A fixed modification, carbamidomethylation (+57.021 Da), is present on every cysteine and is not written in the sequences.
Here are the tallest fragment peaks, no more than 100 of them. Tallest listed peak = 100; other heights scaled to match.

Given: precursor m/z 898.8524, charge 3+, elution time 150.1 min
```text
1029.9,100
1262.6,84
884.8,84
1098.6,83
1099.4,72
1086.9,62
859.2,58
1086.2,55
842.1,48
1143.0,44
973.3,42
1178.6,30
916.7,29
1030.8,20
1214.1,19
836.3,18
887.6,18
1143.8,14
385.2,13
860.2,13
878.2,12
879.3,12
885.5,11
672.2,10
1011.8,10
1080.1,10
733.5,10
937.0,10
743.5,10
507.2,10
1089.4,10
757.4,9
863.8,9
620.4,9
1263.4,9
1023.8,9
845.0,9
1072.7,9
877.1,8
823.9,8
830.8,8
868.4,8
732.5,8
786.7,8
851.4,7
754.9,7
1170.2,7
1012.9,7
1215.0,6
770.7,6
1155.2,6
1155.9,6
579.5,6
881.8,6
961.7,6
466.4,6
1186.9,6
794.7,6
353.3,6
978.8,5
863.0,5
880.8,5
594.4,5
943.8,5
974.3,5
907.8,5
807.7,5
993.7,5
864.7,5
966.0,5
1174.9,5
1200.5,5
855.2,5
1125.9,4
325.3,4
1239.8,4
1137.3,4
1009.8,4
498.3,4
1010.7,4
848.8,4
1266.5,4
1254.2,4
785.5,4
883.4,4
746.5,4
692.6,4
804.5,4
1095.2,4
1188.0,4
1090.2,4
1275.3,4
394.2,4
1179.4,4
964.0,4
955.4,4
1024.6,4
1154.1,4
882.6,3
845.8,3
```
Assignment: K[Carbamyl]PAALIILDGFGLRNETVGNAVALAK, probability 70%; [Carbamyl]-KPAALIILDGFGLRNETVGNAVALAK, probability 15%
Organism: Bacillus subtilis
Observed mass: 2693.535 Da
Ion assignments (top candidate): 385.2: y4-NH3, 394.2: b4-NH3, 507.2: b5-NH3, 620.4: b12 2+ or b6-NH3, 672.2: y13 2+, 733.5: b7-NH3, 743.5: y8, 757.4: y15 2+, 842.1: y25 3+, 859.2: y17 2+, 916.7: y18 2+, 973.3: y19 2+, 1029.9: y20 2+, 1072.7: y11, 1086.2: y21 2+, 1143.0: y22 2+, 1178.6: y23 2+, 1214.1: y24 2+, 1239.8: b12, 1262.6: y25 2+

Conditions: Taxonomy: Bacillus subtilis subsp. subtilis str. 168. Sample conditions: strain: 168 trp+; material: cells; extract: Lys-C digest; method: LTQ Orbitrap Elite, CID. Fragmentation = CID. Fragment masses are of low resolution, good to about 0.5 m/z.